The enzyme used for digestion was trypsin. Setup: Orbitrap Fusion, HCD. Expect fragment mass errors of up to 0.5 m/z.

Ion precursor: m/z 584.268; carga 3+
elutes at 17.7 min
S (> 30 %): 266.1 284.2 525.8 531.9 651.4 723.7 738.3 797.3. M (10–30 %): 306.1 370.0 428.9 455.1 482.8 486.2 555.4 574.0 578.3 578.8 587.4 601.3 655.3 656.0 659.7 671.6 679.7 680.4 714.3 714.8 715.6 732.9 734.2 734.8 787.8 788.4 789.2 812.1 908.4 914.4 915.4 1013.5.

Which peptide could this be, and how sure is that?
SAFSGHQQAVHDSDHK (confidence 99%)

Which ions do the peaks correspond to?
y(13)^2 723.7, y(14)^2 797.3, y(2) 284.2, y(14)^3 531.9, y(11)^2 651.4, y(6) 738.3, y(2)-H2O 266.1, prec-H2O^3 578.3, y(5) 601.3, y(15)^3 555.4, b(10) 1013.5, y(8)^2 455.1, y(13)-H2O^2 714.3, y(13)^3 482.8, b(14)^2 734.2, y(4) 486.2, y(12)^2 679.7, b(9) 914.4, b(3) 306.1, y(10)-H2O^2 574.0, y(8) 908.4

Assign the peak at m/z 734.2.
What appears at m/z 734.2 is b(14)^2, namely the first 14 residues (SAFSGHQQAVHDSD), charge 2+.

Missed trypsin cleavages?
None were missed.

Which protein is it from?
Guanosine deaminase (GSDA, Q94BU8), residues 17 to 32.

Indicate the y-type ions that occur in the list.
y2, y4, y5, y6, y8, y11, y12, y13, y14 and y15.